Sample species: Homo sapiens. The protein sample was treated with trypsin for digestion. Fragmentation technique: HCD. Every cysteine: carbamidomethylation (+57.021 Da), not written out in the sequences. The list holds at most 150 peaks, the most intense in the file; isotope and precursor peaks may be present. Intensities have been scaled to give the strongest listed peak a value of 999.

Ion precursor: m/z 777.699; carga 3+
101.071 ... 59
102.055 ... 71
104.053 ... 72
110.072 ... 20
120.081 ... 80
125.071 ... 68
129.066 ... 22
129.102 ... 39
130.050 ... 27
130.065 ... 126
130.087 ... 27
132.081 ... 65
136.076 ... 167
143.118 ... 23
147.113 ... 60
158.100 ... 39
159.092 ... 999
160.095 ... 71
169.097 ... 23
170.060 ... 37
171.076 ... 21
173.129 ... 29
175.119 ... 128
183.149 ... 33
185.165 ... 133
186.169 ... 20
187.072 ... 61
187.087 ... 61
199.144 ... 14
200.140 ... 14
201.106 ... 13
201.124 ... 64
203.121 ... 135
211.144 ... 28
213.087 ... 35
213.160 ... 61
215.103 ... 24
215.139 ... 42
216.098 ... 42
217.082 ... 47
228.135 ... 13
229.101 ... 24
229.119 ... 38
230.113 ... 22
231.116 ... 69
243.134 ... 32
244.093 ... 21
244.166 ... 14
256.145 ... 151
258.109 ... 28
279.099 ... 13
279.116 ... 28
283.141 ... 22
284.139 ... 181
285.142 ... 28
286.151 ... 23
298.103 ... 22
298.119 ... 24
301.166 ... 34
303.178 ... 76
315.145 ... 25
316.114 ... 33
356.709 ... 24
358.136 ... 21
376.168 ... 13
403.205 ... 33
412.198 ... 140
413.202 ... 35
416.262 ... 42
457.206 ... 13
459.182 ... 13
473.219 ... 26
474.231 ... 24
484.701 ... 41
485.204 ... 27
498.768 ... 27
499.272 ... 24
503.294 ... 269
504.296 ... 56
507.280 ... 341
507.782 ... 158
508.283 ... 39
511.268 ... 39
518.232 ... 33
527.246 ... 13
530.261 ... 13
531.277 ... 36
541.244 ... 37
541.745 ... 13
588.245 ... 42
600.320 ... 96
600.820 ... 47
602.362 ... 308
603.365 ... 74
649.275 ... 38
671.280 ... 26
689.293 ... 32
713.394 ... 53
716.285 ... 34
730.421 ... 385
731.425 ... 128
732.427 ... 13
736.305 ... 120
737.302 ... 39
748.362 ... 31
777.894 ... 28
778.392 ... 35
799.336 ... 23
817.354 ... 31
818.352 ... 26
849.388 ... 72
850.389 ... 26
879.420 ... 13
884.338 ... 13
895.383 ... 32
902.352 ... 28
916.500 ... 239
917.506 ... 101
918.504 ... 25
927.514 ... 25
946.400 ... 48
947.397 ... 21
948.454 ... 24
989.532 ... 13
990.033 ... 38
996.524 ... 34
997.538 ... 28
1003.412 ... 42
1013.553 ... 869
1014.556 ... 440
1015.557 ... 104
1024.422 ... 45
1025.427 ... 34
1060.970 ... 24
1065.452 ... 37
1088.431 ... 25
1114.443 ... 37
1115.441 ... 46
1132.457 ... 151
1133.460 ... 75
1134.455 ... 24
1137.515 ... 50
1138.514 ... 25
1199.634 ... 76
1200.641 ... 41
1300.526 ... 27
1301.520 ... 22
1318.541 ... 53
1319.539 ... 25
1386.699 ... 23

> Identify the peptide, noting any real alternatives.
MVGGQDTQEGEWPWQVSIQR (99%)

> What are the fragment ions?
101.071,immonium Q
102.055,immonium E
104.053,immonium M
159.092,immonium W
160.095,immonium W isotope
173.129,int. SI-CO
175.119,y1
187.072,int. EG
200.140,int. QV-CO
201.124,int. SI
203.121,a2
216.098,int. QD-CO
217.082,int. DT
228.135,int. QV
230.113,int. TQ
231.116,b2
244.093,int. QD
256.145,int. WP-CO
258.109,int. QE
284.139,int. WP
285.142,int. WP isotope
286.151,y2-NH3
298.103,int. EGE-H2O
303.178,y2
315.145,int. WQ
316.114,int. EGE
356.709,y6-H2O++
358.136,int. GGQD
412.198,int. PWQ
413.202,int. PWQ isotope
416.262,y3
473.219,b5
498.768,y8-NH3++
499.272,y8-NH3++ isotope
503.294,y4
504.296,y4 isotope
507.280,y8++
507.782,y8++ isotope
508.283,y8++ 2nd isotope
511.268,int. PWQV
588.245,b6
600.320,y9++
600.820,y9++ isotope
602.362,y5
603.365,y5 isotope
671.280,b7-H2O
689.293,b7
713.394,y6-NH3
730.421,y6
731.425,y6 isotope
732.427,y6 2nd isotope
799.336,b8-H2O
817.354,b8
818.352,b8 isotope
916.500,y7
917.506,y7 isotope
918.504,y7 2nd isotope
946.400,b9
947.397,b9 isotope
996.524,y8-NH3
1003.412,b10
1013.553,y8
1014.556,y8 isotope
1015.557,y8 2nd isotope
1114.443,b11-H2O
1115.441,b11-NH3
1132.457,b11
1133.460,b11 isotope
1134.455,b11 2nd isotope
1199.634,y9
1200.641,y9 isotope
1300.526,b12-H2O
1301.520,b12-H2O isotope
1318.541,b12
1319.539,b12 isotope

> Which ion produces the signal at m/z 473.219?
Identity of m/z 473.219: b5 - the first 5 residues (MVGGQ), charge 1+.

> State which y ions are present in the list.
y1, y2, y3, y4, y5, y6, y7, y8 and y9.

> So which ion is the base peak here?
For m/z 159.092, the assignment is immonium W: the immonium ion of tryptophan.